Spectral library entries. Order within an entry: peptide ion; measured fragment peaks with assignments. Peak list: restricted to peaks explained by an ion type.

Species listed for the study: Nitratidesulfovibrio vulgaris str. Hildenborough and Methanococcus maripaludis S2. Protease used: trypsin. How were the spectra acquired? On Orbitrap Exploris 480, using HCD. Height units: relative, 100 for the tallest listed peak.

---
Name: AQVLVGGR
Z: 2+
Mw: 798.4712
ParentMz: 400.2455
m_z: [158.093, 172.109, 175.120, 183.077, 185.166, 200.105, 200.141, 213.160, 228.135, 251.163, 272.138, 282.147, 289.161, 299.173, 371.206, 388.231, 391.734, 412.260, 484.291, 501.317, 583.352, 600.385, 711.421]
int: [4, 4, 18, 23, 5, 65, 46, 5, 14, 3, 6, 4, 16, 20, 4, 33, 13, 3, 3, 94, 2, 100, 13]
ann: ["y(1)-NH3", "a(2)", "y(1)", "b(2)-NH3", "VL-CO internal", "b(2)", "QV-CO internal", "VL internal", "QV internal", "y(5)++", "y(3)-NH3", "b(3)-NH3", "y(3)", "b(3)", "y(4)-NH3", "y(4)", "prec-NH3++", "b(4)", "y(5)-NH3", "y(5)", "y(6)-NH3", "y(6)", "y(7)-NH3"]
Estimated probability: 0.99

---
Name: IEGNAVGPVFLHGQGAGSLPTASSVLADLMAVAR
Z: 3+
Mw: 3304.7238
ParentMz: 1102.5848
m_z: [175.120, 215.140, 243.136, 246.158, 342.182, 357.180, 372.152, 414.199, 457.243, 468.215, 485.237, 547.306, 556.311, 567.277, 584.311, 651.365, 660.393, 751.409, 751.911, 775.419, 837.443, 837.928, 846.453, 959.538, 1058.610, 1145.636, 1221.658, 1232.675, 1303.697, 1361.746, 1404.777, 1501.810]
int: [23, 20, 30, 16, 13, 14, 29, 18, 15, 14, 30, 19, 13, 18, 20, 13, 42, 43, 50, 35, 19, 15, 77, 93, 32, 41, 20, 47, 23, 29, 16, 100]
ann: ["y(1)", "a(2)", "b(2)", "y(2)", "GNAV internal", "PTAS internal", "EGNA internal", "b(4)", "a(5)", "b(5)-NH3", "b(5)", "y(5)", "a(6)", "b(6)-NH3", "b(6)", "PVFLHG internal", "y(6)", "y(15)++", "y(15)++ iso1", "y(7)", "b(9)", "b(18)-NH3++", "y(8)", "y(9)", "y(10)", "y(11)", "b(26)-H2O++", "y(12)", "y(13)", "y(28)++", "y(14)", "y(15)"]
Estimated probability: 0.99

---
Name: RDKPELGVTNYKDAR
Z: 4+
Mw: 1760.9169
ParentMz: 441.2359
m_z: [136.076, 175.120, 199.108, 216.099, 227.103, 236.630, 245.143, 246.157, 249.146, 272.136, 304.662, 313.668, 326.675, 361.183, 370.210, 383.203, 383.695, 398.720, 400.232, 425.707, 436.735, 436.983, 448.255, 454.907, 483.756, 489.279, 489.773, 498.779, 506.265, 512.266, 546.796, 547.288, 555.801, 568.806, 624.325, 626.327, 633.330, 637.330, 652.342, 749.358, 766.386, 796.431, 850.407, 867.432, 895.502, 1023.521]
int: [66, 12, 5, 5, 9, 5, 6, 100, 7, 15, 7, 6, 18, 66, 14, 6, 6, 12, 31, 4, 15, 27, 25, 8, 8, 42, 17, 11, 19, 50, 6, 10, 23, 23, 4, 18, 6, 5, 27, 5, 15, 5, 4, 22, 5, 4]
ann: ["imm(Y)", "y(1)", "PE-CO internal", "TN internal", "PE internal", "y(4)-NH3++", "y(4)++", "y(2)", "b(4)++", "b(2)", "b(5)-H2O++", "b(5)++", "y(5)++", "y(3)", "b(6)++", "b(3)-NH3", "y(6)++", "b(7)++", "b(3)", "y(7)-NH3++", "prec-H2O++++", "prec-NH3++++", "b(8)++", "y(12)+++", "y(8)++", "y(4)", "b(9)-H2O++", "b(9)++", "b(13)+++", "y(9)++", "b(10)-H2O++", "b(10)-NH3++", "b(10)++", "y(10)++", "y(11)-H2O++", "b(5)", "y(11)++", "b(11)++", "y(5)", "y(6)-NH3", "y(6)", "b(7)", "y(7)-NH3", "y(7)", "b(8)", "y(9)"]
Estimated probability: 0.99

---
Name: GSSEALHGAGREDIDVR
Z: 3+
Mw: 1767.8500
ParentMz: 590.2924
m_z: [110.072, 117.066, 145.061, 175.120, 189.087, 199.072, 214.082, 217.082, 257.161, 274.188, 288.119, 343.125, 361.135, 414.162, 432.172, 502.299, 507.258, 513.263, 515.766, 542.274, 544.280, 571.284, 584.289, 604.294, 612.809, 634.289, 669.351, 682.314, 704.869, 739.341, 746.377, 748.344, 769.392, 803.897, 804.402, 812.908]
int: [5, 7, 4, 5, 2, 2, 10, 3, 2, 100, 6, 4, 3, 5, 5, 5, 3, 5, 4, 14, 25, 9, 7, 3, 46, 5, 26, 5, 31, 7, 2, 35, 18, 2, 3, 18]
ann: ["imm(H)", "a(2)", "b(2)", "y(1)", "SE-CO internal", "SE-H2O internal", "b(3)-H2O", "SE internal", "y(2)-NH3", "y(2)", "SEA internal", "b(4)-H2O", "b(4)", "b(5)-H2O", "b(5)", "y(4)", "y(9)-NH3++", "y(14)+++", "y(9)++", "y(15)+++", "y(10)++", "y(16)+++", "prec-H2O+++", "y(11)-NH3++", "y(11)++", "b(13)++", "y(12)++", "b(7)", "y(13)++", "b(8)", "y(6)", "b(15)++", "y(14)++", "y(15)-H2O++", "y(15)-NH3++", "y(15)++"]
Estimated probability: 0.99